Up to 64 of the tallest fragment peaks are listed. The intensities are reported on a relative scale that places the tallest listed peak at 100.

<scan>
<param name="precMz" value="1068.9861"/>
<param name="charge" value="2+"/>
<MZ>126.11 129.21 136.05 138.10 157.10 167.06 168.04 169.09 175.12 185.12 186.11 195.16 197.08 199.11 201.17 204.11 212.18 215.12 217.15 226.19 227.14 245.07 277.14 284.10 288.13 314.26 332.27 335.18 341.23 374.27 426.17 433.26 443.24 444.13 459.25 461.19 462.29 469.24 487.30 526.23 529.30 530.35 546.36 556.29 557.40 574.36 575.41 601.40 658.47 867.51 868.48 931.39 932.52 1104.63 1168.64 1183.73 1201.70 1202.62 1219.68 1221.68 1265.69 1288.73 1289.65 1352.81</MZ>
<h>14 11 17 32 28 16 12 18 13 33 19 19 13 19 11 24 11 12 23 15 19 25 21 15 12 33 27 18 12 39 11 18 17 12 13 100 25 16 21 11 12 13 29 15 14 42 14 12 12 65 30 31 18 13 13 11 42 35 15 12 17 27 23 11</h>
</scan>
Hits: not identified
Neutral mass: 2135.958 Da

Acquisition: Sample source (organism): Mus musculus. Acquisition was done on Orbitrap Fusion Lumos. Expect fragment mass errors of up to 0.5 m/z.